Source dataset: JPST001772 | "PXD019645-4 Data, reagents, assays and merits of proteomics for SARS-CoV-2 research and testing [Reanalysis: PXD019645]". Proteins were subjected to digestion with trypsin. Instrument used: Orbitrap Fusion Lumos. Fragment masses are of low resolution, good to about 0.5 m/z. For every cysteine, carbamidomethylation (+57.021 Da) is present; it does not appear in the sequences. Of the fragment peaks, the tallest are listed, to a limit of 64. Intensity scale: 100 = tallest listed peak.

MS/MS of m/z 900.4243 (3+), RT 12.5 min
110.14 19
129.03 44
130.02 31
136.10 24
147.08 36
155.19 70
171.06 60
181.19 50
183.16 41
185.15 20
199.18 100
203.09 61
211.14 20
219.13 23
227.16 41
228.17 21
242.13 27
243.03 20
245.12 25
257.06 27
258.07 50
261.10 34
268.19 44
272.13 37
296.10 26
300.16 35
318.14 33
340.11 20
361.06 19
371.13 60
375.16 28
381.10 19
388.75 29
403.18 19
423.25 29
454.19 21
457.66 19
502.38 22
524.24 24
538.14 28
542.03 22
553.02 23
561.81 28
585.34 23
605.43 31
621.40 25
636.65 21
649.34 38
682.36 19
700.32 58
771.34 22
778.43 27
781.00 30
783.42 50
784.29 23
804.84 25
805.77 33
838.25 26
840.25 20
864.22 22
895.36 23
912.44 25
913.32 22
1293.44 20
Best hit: LLNGNHENGDLDPTSPLENMDYIK
Confidence: 0.99
Mods: none
Calculated monoisotopic mass: 2698.2545 Da
Intensity explained: 32%
Measured neutral mass: 2698.251 Da
Order not fixed by the main ion series: N3-H6, N8-T14, N19-M20, Y22-I23
Annotated peaks:
110.14 19 imm. H
129.03 44 y1-H2O
130.02 31 ?
136.10 24 imm. Y
147.08 36 y1
155.19 70 ?
171.06 60 ?
181.19 50 ?
183.16 41 ?
185.15 20 ?
199.18 100 a2
203.09 61 ?
211.14 20 ?
219.13 23 ?
227.16 41 b2
228.17 21 ?
242.13 27 y2-H2O
243.03 20 ?
245.12 25 ?
257.06 27 ?
258.07 50 ?
261.10 34 ?
268.19 44 ?
272.13 37 ?
296.10 26 ?
300.16 35 ?
318.14 33 ?
340.11 20 ?
361.06 19 ?
371.13 60 ?
375.16 28 ?
381.10 19 ?
388.75 29 ?
403.18 19 ?
423.25 29 y3
454.19 21 ?
457.66 19 ?
502.38 22 ?
524.24 24 ?
538.14 28 y4
542.03 22 ?
553.02 23 ?
561.81 28 y9 2+
585.34 23 ?
605.43 31 y10 2+
621.40 25 ?
636.65 21 ?
649.34 38 b6
682.36 19 ?
700.32 58 ?
771.34 22 ?
778.43 27 b7
781.00 30 ?
783.42 50 y6
784.29 23 y6 isotope
804.84 25 ?
805.77 33 ?
838.25 26 b16 2+
840.25 20 ?
864.22 22 ?
895.36 23 y7-NH3 or y16-H2O 2+
912.44 25 y7
913.32 22 ?
1293.44 20 y23 2+